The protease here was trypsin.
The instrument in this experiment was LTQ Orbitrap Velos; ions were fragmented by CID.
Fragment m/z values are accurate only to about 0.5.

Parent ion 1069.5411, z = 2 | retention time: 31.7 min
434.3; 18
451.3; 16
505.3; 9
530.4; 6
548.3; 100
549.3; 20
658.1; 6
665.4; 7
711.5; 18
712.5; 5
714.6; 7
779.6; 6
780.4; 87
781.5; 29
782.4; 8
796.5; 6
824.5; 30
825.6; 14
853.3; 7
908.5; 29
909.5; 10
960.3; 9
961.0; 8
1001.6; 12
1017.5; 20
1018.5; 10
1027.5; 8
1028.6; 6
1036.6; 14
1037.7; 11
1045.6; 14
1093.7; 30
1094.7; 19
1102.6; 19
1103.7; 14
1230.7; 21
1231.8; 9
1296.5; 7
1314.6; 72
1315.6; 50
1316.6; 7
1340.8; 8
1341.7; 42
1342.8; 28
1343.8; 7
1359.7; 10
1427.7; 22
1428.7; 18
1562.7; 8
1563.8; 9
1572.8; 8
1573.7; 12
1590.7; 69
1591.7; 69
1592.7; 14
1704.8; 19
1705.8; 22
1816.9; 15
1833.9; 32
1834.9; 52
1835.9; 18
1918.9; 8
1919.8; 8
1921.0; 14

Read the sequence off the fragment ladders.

The 2+ precursor at m/z 1069.5411 corresponds to a neutral mass of 2137.068 Da.

y ions: C-terminus first, starting mass water plus a proton (19.018):
y1 451.3: +432.3 = K(+304.21)
y2 548.3: +97.0 = P
y3 711.5: +163.2 = Y
y4 824.5: +113.0 = L/I
y6 1036.6: +212.1 = a gap that may be D + P, or L/I + V (this step gives no order)
y7 1093.7: +57.1 = G
y8 1230.7: +137.0 = H
y 1704.8: +474.1 = an unresolved gap
MH+ exceeds the last y ion by 433.3, corresponding to E with the terminal +304.21

We read the b series from the N-terminus, starting from a proton (1.007):
b1 434.3: +433.3 = E with the terminal +304.21
b2 505.3: +71.0 = A
b3 665.4: +160.1 = C(+57.02)
b4 780.4: +115.0 = D
b5 908.5: +128.1 = Q
b6 1045.6: +137.1 = H
b7 1102.6: +57.0 = G
b9 1314.6: +212.0 = a gap that may be D + P, or L/I + V (this step gives no order)
b10 1427.7: +113.1 = L/I
b11 1590.7: +163.0 = Y
From the last b ion up to MH+ less water: 529.4 = a gap that may be K(+304.21) + P (this step gives no order)

Putting the steps together: [iTRAQ8plex]-EAC[Carbamidomethyl]DQHG{212.0}LYPK[iTRAQ8plex]. This is not a full sequence. L stands for leucine or isoleucine, which have the same mass.

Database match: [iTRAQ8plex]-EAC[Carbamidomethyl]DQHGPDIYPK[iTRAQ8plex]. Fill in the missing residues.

The gap of 212.0 is PD, calculated 212.080.
Total: 2137.072 Da calculated, 2137.068 Da from the precursor.

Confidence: almost certain, 99%
Labelled peaks:
  434.3 b1
  451.3 y1
  505.3 b2
  530.4 y2-18
  548.3 y2
  549.3 y2 M+1
  658.1 b9^2
  665.4 b3
  711.5 y3
  712.5 y3 M+1
  714.6 b10^2
  780.4 b4
  781.5 b4 M+1
  824.5 y4
  825.6 y4 M+1
  853.3 y12^2
  908.5 b5
  909.5 b5 M+1
  1027.5 b6-18
  1036.6 y6
  1037.7 y6 M+1
  1045.6 b6
  1093.7 y7
  1094.7 y7 M+1
  1102.6 b7
  1103.7 b7 M+1
  1230.7 y8
  1231.8 y8 M+1
  1296.5 b9-18
  1314.6 b9
  1315.6 b9 M+1
  1340.8 y9-18
  1341.7 y9-17
  1342.8 y9-17 M+1
  1427.7 b10
  1428.7 b10 M+1
  1562.7 a11
  1572.8 b11-18
  1573.7 b11-17
  1590.7 b11
  1591.7 b11 M+1
  1704.8 y12
  1705.8 y12 M+1